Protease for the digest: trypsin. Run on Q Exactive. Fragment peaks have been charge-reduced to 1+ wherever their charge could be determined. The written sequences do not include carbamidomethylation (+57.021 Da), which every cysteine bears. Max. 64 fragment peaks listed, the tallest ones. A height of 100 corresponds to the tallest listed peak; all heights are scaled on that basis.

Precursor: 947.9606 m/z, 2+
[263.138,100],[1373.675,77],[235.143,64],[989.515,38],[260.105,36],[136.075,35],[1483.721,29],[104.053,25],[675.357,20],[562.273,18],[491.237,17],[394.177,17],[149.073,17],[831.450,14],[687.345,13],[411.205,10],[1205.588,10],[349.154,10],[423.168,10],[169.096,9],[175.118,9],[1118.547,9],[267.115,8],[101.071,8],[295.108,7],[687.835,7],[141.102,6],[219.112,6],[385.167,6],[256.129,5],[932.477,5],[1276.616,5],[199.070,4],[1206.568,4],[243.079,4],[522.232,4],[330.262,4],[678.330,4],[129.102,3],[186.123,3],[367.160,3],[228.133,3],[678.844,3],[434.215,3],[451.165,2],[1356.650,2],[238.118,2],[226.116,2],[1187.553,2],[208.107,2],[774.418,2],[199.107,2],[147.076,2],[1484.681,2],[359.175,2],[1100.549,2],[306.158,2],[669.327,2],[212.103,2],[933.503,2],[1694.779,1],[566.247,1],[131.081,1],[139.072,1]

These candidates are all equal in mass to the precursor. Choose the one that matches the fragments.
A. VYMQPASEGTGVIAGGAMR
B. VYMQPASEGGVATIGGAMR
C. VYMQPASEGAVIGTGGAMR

Best fit: A

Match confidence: very strong, 99%
Identified fragments:
- imm Q, 101.071
- imm M, 104.053
- imm Y, 136.075
- PA-CO internal, 141.102
- PA internal, 169.096
- y(1)+, 175.118
- QP internal, 226.116
- a(2)+, 235.143
- PAS-H2O internal, 238.118
- PAS internal, 256.129
- MQ internal, 260.105
- b(2)+, 263.138
- YM-CO internal, 267.115
- YM internal, 295.108
- y(2)+, 306.158
- PASE internal, 385.167
- b(3)+, 394.177
- YMQ internal, 423.168
- y(4)+, 434.215
- y(5)+, 491.237
- b(4)+, 522.232
- y(6)+, 562.273
- y(7)+, 675.357
- y(15)-H2O++, 678.330
- y(15)++, 687.345
- y(8)+, 774.418
- y(9)+, 831.450
- y(11)+, 989.515
- y(12)-H2O+, 1100.549
- y(12)+, 1118.547
- y(13)+, 1205.588
- y(14)+, 1276.616
- y(15)-NH3+, 1356.650
- y(15)+, 1373.675
- y(16)-H2O+, 1483.721